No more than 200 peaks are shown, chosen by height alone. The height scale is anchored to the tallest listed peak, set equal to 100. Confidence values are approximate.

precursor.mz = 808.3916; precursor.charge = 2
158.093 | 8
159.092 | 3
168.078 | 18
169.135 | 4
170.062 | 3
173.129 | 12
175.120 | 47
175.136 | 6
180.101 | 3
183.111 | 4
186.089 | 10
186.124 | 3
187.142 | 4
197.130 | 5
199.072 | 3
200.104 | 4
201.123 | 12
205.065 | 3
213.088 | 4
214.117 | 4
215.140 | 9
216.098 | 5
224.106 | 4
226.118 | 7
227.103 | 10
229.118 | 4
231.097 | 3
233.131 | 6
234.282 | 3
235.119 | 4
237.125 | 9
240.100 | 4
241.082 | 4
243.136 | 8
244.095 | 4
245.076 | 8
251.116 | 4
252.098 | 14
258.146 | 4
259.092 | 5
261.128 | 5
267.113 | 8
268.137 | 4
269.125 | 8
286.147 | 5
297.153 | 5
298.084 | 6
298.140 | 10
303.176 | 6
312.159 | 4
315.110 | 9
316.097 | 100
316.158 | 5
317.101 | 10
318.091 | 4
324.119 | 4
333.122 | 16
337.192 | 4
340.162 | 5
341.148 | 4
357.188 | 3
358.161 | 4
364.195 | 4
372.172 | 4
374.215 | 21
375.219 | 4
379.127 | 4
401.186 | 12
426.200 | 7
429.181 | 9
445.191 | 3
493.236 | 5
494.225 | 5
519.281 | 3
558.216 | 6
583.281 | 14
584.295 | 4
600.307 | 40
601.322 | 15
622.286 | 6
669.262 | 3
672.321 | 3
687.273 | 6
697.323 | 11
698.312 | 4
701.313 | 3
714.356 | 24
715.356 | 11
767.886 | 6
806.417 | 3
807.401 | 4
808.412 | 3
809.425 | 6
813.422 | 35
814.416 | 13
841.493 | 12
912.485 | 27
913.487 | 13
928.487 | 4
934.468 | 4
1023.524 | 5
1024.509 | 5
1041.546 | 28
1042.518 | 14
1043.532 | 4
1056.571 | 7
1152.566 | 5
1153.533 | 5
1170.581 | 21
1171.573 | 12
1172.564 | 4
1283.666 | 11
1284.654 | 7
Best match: QGM(+15.99)LEEVVNPEAQR 99%
PTMs: oxidation on M3
Chemical formula: C66H110N20O25S
Calculated mass: 1614.7672 Da
Precursor error: +0.9 ppm
Matched intensity: 65%
Bonds covered: 11 of 13
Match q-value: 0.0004
Source protein: Cholesterol side-chain cleavage enzyme, mitochondrial (CYP11A1, P05108)
Labelled peaks: 158.093 [a2+], 168.078 [b2-H2O+], 175.120 [y1+], 186.089 [b2+], 186.124 [int. VN-CO], 200.104 [int. AQ], 201.123 [int. EV-CO], 205.065 [int. GM(+15.99)], 214.117 [int. VN], 215.140 [int. LE-CO], 227.103 [int. PE], 229.118 [int. EV], 231.097 [int. EE-CO], 233.131 [int. M(+15.99)L-CO], 241.082 [int. EE-H2O], 243.136 [int. LE], 259.092 [int. EE], 261.128 [int. M(+15.99)L], 269.125 [b3-CH4SO+], 286.147 [y2-NH3+], 298.140 [int. PEA], 303.176 [y2+], 315.110 [b3-H2O+], 316.097 [b3-NH3+], 317.101 [b3-NH3+ isotope], 333.122 [b3+], 341.148 [int. NPE], 357.188 [y3-NH3+], 358.161 [int. EEV], 374.215 [y3+], 375.219 [y3+ isotope], 426.200 [int. PEAQ], 429.181 [b4-NH3+], 558.216 [b5-NH3+], 583.281 [y5-NH3+], 600.307 [y5+], 687.273 [b6-NH3+], 697.323 [y6-NH3+], 714.356 [y6+], 715.356 [y6+ isotope], 813.422 [y7+], 912.485 [y8+], 913.487 [y8+ isotope], 1023.524 [y9-H2O+], 1024.509 [y9-NH3+], 1041.546 [y9+], 1152.566 [y10-H2O+], 1153.533 [y10-NH3+], 1170.581 [y10+], 1283.666 [y11+]

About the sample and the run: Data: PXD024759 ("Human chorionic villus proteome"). The biological material was derived from Homo sapiens. Sample details: material: chorionic villus. Protease for the digest: trypsin. The spectra were recorded on Q Exactive.